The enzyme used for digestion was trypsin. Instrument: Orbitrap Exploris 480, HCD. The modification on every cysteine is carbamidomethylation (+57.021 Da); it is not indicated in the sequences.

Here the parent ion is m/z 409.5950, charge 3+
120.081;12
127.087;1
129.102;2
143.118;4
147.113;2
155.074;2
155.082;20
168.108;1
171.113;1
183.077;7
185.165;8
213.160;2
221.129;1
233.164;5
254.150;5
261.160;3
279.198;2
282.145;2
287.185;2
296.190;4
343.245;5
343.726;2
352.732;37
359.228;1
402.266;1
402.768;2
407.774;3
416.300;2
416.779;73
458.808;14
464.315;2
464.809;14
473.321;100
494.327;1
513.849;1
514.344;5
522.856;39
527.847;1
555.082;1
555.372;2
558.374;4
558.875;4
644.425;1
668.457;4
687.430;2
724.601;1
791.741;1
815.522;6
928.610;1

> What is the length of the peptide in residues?
10 residues in total.

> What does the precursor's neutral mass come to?
The m/z less the proton mass (1.00728), all multiplied by 3, is 1225.763 Da.

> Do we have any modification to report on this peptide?
Yes, the peptide bears cyclisation to pyroglutamate on the N-terminus.

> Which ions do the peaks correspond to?
y1 +K: 147.11
y3 +RI: 416.30
y5++ +LR: 343.25
y6++ +F: 416.78
y7++ +I: 473.32
y8++ +V: 522.86
y9++ +A: 558.37
b2 +(pyro)-QA: 183.08
b3 +V: 282.15
y1-H2O: 129.10
y4-NH3: 555.37
y5-NH3: 668.46
y6-NH3: 815.52
y7-NH3: 928.61
y7-NH3++: 464.81
y8-NH3++: 514.34
a2: 155.08
a3: 254.15
int AV-CO: 143.12
int AV: 171.11
int VI-CO: 185.17
int VI: 213.16
int IF-CO: 233.16
int IF: 261.16
immonium F: 120.08
y9++ isotope: 558.88

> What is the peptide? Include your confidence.
(pyro)-QAVIFLRRIK, 99%

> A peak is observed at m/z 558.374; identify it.
The peak at m/z 558.374 is y9++: the last 9 residues (AVIFLRRIK), charge 2+.

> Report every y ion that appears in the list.
y1, y3, y5, y6, y7, y8 and y9.

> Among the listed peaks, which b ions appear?
b2 and b3.